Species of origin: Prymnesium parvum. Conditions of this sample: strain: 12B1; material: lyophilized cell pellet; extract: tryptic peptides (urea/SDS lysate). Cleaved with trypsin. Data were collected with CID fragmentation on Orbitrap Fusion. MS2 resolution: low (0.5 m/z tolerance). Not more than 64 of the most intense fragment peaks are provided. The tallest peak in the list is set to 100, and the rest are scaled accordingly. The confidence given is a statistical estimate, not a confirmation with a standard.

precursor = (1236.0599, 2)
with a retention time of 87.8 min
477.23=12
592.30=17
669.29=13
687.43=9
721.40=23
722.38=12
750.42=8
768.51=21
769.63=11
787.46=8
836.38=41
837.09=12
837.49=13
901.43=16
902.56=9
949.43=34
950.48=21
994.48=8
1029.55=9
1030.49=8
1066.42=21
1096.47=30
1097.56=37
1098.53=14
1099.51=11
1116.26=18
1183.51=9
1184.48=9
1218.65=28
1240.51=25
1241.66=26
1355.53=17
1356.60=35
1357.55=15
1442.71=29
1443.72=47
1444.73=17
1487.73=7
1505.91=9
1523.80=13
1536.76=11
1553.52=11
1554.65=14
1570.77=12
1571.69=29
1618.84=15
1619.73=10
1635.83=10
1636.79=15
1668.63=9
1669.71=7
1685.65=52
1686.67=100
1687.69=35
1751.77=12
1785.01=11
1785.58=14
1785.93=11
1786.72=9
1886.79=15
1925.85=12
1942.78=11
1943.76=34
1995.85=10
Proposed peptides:
* AGIVTSGTVDQSDGSFLDEDQMAK (near certain)
Molecular formula: C102H163N27O42S
Calculated mass: 2470.1170 Da
Backbone bonds with an ion: 15 of 23
Protein: Ferredoxin (AB1Y20_021597, A0AB34JKM0)
Species: Prymnesium parvum
Order not shown by the fragments: A1-V4, T5-S6, G7-T8, Q21-K24
Assignments:
477.23=12 (y4+)
592.30=17 (y5+)
669.29=13 (b8-H2O+)
687.43=9 (b8+)
721.40=23 (y6+)
722.38=12 (y6+ M+1)
750.42=8 (unassigned)
768.51=21 (b9-H2O+)
769.63=11 (b9-H2O+ M+1)
787.46=8 (unassigned)
836.38=41 (y7+)
837.09=12 (unassigned)
837.49=13 (unassigned)
901.43=16 (b10+)
902.56=9 (b10+ M+1)
949.43=34 (y8+)
950.48=21 (y8+ M+1)
994.48=8 (unassigned)
1029.55=9 (b11+)
1030.49=8 (b11+ M+1)
1066.42=21 (y20++)
1096.47=30 (y9+)
1097.56=37 (unassigned)
1098.53=14 (unassigned)
1099.51=11 (unassigned)
1116.26=18 (unassigned)
1183.51=9 (y10+)
1184.48=9 (unassigned)
1218.65=28 (unassigned)
1240.51=25 (y11+)
1241.66=26 (unassigned)
1355.53=17 (y12+)
1356.60=35 (unassigned)
1357.55=15 (unassigned)
1442.71=29 (y13+)
1443.72=47 (unassigned)
1444.73=17 (unassigned)
1487.73=7 (unassigned)
1505.91=9 (unassigned)
1523.80=13 (unassigned)
1536.76=11 (unassigned)
1553.52=11 (y14-NH3+)
1554.65=14 (unassigned)
1570.77=12 (y14+)
1571.69=29 (unassigned)
1618.84=15 (unassigned)
1619.73=10 (unassigned)
1635.83=10 (b17+)
1636.79=15 (unassigned)
1668.63=9 (y15-NH3+)
1669.71=7 (y15-NH3+ M+1)
1685.65=52 (y15+)
1686.67=100 (unassigned)
1687.69=35 (unassigned)
1751.77=12 (unassigned)
1785.01=11 (unassigned)
1785.58=14 (unassigned)
1785.93=11 (unassigned)
1786.72=9 (unassigned)
1886.79=15 (unassigned)
1925.85=12 (y18-NH3+)
1942.78=11 (y18+)
1943.76=34 (unassigned)
1995.85=10 (unassigned)